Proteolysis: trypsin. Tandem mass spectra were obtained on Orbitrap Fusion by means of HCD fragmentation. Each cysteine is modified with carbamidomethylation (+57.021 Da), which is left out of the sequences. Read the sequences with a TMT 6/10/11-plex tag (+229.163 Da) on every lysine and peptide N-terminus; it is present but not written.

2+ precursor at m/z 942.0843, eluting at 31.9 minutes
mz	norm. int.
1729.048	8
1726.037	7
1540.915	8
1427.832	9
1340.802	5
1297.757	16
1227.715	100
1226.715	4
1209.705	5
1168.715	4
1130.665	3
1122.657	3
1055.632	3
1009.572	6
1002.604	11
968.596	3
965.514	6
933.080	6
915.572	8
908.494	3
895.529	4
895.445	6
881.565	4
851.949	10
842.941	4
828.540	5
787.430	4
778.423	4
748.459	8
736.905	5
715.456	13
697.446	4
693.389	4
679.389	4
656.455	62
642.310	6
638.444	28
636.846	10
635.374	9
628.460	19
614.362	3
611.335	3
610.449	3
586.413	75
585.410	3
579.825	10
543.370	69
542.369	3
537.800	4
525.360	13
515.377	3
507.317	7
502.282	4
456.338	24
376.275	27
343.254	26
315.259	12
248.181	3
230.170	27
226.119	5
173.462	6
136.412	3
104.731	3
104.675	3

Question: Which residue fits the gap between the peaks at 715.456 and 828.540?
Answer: The separation is 113.084, consistent with leucine or isoleucine (L/I) at residue mass 113.084.

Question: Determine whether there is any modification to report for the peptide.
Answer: No reportable modification.

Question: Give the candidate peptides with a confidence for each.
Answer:
  ILSIPQSSLEPLK, 99%

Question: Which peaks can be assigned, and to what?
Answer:
226.119: int(PQ)
230.170: whole tag
315.259: a1
343.254: b1
376.275: y1
456.338: b2
515.377: a3
525.360: b3-H2O
543.370: b3
586.413: y3
614.362: y9++
628.460: a4
638.444: b4-H2O
642.310: int(PQSSLE)
656.455: b4
697.446: y4-H2O
715.456: y4
828.540: y5
881.565: b6
915.572: y6
933.080: precursor-H2O++
968.596: b7
1002.604: y7
1055.632: b8
1130.665: y8
1168.715: b9
1209.705: y9-H2O
1227.715: y9
1297.757: b10
1340.802: y10
1427.832: y11
1540.915: y12

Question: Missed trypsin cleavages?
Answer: Zero.

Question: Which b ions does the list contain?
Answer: b1, b2, b3, b4, b6, b7, b8, b9 and b10.

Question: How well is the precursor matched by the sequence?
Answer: The error is -0.2 ppm relative to the theoretical m/z of 942.0845.